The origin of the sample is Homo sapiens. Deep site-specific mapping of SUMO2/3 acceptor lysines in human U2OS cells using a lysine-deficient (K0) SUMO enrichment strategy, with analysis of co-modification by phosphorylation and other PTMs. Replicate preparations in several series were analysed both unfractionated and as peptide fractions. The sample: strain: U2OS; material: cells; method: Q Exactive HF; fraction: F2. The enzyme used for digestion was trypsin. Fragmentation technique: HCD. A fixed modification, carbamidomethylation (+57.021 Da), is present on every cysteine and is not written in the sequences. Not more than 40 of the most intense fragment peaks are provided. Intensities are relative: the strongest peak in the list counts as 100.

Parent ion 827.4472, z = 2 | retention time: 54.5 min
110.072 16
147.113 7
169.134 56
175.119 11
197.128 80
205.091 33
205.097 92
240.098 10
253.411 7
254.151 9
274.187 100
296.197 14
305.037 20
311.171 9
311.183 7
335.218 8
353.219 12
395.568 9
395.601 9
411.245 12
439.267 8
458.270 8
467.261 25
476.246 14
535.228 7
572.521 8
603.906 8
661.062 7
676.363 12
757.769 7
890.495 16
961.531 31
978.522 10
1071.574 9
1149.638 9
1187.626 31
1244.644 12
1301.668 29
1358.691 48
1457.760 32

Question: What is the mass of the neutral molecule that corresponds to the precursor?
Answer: 1652.880 Da, obtained as 2 × (m/z − 1.00728).

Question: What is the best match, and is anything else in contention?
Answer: VPVGGGPEATLSISDVR
Confidence: confident

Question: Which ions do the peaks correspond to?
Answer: 175.119 [y1]; 274.187 [y2]; 476.246 [y4]; 676.363 [y6]; 890.495 [y8]; 961.531 [y9]; 1187.626 [y11]; 1244.644 [y12]; 1301.668 [y13]; 1358.691 [y14]; 1457.760 [y15]; 197.128 [b2]; 296.197 [b3]; 353.219 [b4]; 467.261 [b6]; 978.522 [b11]; 169.134 [a2]; 439.267 [a6]; 254.151 [internal-PVG]; 311.171 [internal-PVGG]

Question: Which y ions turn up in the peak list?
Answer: y1, y2, y4, y6, y8, y9, y11, y12, y13, y14 and y15.

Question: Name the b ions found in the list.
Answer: b2, b3, b4, b6 and b11.

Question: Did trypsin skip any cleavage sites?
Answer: No missed sites.

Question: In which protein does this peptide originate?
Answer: Zinc finger and BTB domain-containing protein 22 (ZBTB22, O15209), residues 346 to 362.